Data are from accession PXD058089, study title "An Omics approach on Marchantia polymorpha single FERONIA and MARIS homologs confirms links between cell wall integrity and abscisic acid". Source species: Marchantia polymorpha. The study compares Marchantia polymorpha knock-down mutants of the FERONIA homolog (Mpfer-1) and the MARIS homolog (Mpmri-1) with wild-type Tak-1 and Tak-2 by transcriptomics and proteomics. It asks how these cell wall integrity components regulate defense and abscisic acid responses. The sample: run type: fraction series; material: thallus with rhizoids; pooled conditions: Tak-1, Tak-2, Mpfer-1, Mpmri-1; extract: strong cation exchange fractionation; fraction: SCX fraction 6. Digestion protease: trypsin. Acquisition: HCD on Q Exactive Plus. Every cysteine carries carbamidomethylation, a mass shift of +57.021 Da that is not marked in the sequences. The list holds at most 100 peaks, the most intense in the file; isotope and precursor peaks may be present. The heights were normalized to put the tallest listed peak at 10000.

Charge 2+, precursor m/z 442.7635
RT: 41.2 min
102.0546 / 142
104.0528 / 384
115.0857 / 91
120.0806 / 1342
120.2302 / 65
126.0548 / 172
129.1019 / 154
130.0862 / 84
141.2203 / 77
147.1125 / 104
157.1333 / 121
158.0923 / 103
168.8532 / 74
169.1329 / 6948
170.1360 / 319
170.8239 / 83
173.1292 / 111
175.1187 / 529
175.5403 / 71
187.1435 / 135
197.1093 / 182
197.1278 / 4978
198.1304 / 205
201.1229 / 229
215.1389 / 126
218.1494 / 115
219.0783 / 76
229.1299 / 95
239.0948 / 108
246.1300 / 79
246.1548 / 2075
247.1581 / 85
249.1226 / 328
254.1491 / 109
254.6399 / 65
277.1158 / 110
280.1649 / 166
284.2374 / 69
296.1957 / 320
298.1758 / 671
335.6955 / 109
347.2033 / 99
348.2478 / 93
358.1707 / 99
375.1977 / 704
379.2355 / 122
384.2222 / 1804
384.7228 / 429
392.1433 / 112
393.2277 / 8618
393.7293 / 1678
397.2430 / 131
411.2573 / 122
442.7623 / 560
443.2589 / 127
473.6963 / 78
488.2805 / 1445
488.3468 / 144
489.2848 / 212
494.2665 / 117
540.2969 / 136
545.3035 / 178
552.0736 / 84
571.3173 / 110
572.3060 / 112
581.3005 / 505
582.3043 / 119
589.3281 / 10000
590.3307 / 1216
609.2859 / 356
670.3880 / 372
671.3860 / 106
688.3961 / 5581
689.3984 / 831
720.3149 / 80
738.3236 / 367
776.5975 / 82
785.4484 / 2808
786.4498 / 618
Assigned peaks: 589.3281 is y5, 393.2277 is y7^2+, 169.1329 is a2, 688.3961 is y6, 197.1278 is b2, 785.4484 is y7, 246.1548 is y2, 384.2222 is y7-H2O^2+, 393.7293 is y7^2+ M+1, 488.2805 is y4, 590.3307 is y5 M+1, 689.3984 is y6 M+1, 375.1977 is y3, 298.1758 is PVT internal, 786.4498 is y7 M+1, 442.7623 is prec^2+, 175.1187 is y1, 384.7228 is y7-H2O^2+ M+1, 670.3880 is y6-H2O, 296.1957 is b3, 170.1360 is a2 M+1, 201.1229 is VT internal, 489.2848 is y4 M+1, 198.1304 is b2 M+1, 280.1649 is PVT-H2O internal, 102.0546 is imm E, 540.2969 is PVTLE internal, 187.1435 is TL-CO internal, 397.2430 is b4, 215.1389 is TL internal, 411.2573 is PVTL internal, 379.2355 is b4-H2O, 572.3060 is y5-NH3, 173.1292 is VT-CO internal, 571.3173 is y5-H2O, 335.6955 is y6-H2O^2+, 671.3860 is y6-H2O M+1, 158.0923 is y1-NH3, 358.1707 is y3-NH3, 229.1299 is y2-NH3, 247.1581 is y2 M+1
Potential peptides:
- VPVTLEAR: 99%
Mods: none | Molecular formula: C39H69N11O12 | Theoretical neutral mass: 883.5127 Da | Precursor error: -0.3 ppm | Bond coverage: 7 of 7 | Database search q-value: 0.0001 | Source protein: PDZ domain-containing protein (AXG93_4280s1190, A0A176WLN3) | Protein positions: 569-576 | Neutral mass: 883.512 Da | Residues the ladder does not order: none